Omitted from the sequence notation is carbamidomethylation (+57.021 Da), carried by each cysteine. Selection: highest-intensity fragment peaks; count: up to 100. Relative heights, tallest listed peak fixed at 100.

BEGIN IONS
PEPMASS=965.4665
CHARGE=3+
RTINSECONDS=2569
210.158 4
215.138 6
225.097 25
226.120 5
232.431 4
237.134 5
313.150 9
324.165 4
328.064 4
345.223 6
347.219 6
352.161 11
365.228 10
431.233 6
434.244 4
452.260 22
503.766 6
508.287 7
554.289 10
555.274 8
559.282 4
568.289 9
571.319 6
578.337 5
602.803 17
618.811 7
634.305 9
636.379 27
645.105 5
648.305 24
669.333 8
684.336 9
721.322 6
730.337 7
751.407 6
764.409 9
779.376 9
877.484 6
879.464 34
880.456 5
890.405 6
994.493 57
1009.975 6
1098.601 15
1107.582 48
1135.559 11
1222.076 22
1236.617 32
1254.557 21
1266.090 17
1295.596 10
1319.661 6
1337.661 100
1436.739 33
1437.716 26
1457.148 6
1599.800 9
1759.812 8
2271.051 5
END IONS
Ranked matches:
- KVHSPSGALEECYVTEIDQDKYAVR - 99%
PTMs: only the fixed ones
Molecular formula: C125H196N34O43S
Calculated mass: 2893.3916 Da
Explained intensity: 76%
Bonds covered: 17 of 24
Protein match: Filamin-A (FLNA, P21333)
Neutral mass: 2893.378 Da
Explained peaks: 345.22: y(3); 508.29: y(4); 636.38: y(5); 751.41: y(6); 879.46: y(7); 994.49: y(8); 1107.58: y(9); 554.29: y(9) 2+; 1236.62: y(10); 618.81: y(10) 2+; 1337.66: y(11); 669.33: y(11) 2+; 1436.74: y(12); 1599.80: y(13); 1759.81: y(14); 1222.08: y(21) 2+; 365.23: b(3); 452.26: b(4); 764.41: b(8); 877.48: b(9); 503.77: b(10) 2+; 1135.56: b(11); 568.29: b(11) 2+; 1295.60: b(12); 648.31: b(12) 2+; 779.38: b(14) 2+; 431.23: y(7)-H2O 2+; 1319.66: y(11)-H2O; 210.16: b(2)-H2O; 347.22: b(3)-H2O; 434.24: b(4)-H2O; 559.28: b(11)-H2O 2+; 721.32: b(13)-NH3 2+; 225.10: int. HS; 237.13: int. VH; 313.15: int. PSGA; 324.17: int. VHS; 555.27: int. PSGALE

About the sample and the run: The biological source of the sample is Homo sapiens. Conditions of this sample: clinical group: rheumatoid arthritis; material: CD14+ monocytes; treatment: tocilizumab; time: 4 months; method: LC-MS/MS Q Exactive. Note that fragmentation was by HCD.